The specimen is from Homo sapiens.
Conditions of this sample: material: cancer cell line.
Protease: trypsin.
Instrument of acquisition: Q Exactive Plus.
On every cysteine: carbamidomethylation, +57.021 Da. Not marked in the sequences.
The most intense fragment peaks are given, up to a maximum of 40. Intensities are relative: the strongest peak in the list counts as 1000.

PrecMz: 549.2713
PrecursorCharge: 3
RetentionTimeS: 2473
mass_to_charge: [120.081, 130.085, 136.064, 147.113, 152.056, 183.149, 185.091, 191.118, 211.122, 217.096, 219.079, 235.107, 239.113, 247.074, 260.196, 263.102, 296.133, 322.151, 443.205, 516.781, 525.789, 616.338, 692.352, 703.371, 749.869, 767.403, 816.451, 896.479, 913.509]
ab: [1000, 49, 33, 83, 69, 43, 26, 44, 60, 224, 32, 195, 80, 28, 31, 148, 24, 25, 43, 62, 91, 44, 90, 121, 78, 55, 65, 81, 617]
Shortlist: {"FDMTTHPLTNNNIK": "near certain"}
Chemical formula: C71H112N20O23S | Theoretical neutral mass: 1644.7930 Da | Bond coverage: 8 of 13 | From protein: Golgi phosphoprotein 3 (GOLPH3, Q9H4A6) | Residues: 197-210 | Taxon: Homo sapiens | Precursor neutral mass: 1644.792 Da | Peptide ends: one end was not made by the enzyme | Stretches of unproven order: M3-T5, T9-N12
Marked peaks: y1 (147.113), y2 (260.196), y6 (703.371), y7 (816.451), y8 (913.509), y9^2 (525.789), y12^2 (692.352), y13^2 (749.869), b2 (263.102), y1-17 (130.085), y8-17 (896.479), y9-18^2 (516.781), a2 (235.107), internal DM-28 (219.079), internal TH (239.113), internal DM (247.074), immonium F (120.081)